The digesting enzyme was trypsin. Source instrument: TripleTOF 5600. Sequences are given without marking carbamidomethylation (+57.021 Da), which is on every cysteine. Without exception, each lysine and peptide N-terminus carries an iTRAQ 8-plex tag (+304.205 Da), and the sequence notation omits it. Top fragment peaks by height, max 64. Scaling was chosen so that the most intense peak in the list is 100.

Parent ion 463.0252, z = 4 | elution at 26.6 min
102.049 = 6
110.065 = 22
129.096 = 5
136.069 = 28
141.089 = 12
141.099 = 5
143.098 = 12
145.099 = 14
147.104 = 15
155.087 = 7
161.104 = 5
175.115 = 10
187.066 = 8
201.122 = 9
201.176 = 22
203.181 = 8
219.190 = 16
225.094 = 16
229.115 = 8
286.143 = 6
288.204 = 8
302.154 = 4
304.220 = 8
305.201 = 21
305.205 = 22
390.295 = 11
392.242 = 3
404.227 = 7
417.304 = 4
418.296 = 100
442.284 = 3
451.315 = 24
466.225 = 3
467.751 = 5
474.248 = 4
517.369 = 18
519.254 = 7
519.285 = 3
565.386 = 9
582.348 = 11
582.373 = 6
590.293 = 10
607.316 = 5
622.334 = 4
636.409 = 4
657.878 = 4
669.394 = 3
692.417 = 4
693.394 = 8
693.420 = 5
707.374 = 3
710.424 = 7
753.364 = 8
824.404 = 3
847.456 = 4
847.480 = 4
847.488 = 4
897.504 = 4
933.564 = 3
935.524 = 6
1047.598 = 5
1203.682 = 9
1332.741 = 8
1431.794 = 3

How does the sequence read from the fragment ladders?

Precursor m/z 463.0252, charge 4+, neutral mass 1848.072 Da.

y series (read from the C-terminus; start 19.018, water plus a proton):
y1 451.315: +432.297 = K(+304.21)
y2 582.348: +131.033 = M
y3 710.424: +128.076 = Q
y4 847.480: +137.056 = H
y6 1047.598: +200.118 = a mass that would fit L/I + S, or T + V
y 1203.682: +156.084 = a mass that would fit R, or G + V
y 1332.741: +129.059 = E
y 1431.794: +99.053 = V
From the last y ion to the whole peptide (MH+): 417.28 = L/I with the terminal +304.21

In the b series, reading runs from the N-terminus and begins at a proton (1.007):
b1 418.296: +417.289 = L/I with the terminal +304.21
b2 517.369: +99.073 = V

From these steps alone: LVE<156.084><200.118>HQMK. L = Leu or Ile.

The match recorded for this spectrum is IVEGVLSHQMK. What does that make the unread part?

156.084 = GV (calculated 156.090)
200.118 = LS (calculated 200.116)
Total: 1848.075 Da calculated, 1848.072 Da from the precursor.

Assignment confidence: high
Explained peaks: 451.315 (y1) | 582.348 (y2) | 710.424 (y3) | 847.480 (y4) | 467.751 (y5^2) | 1047.598 (y6) | 1203.682 (y8) | 1332.741 (y9) | 1431.794 (y10) | 418.296 (b1) | 517.369 (b2) | 693.394 (y3-17) | 390.295 (a1)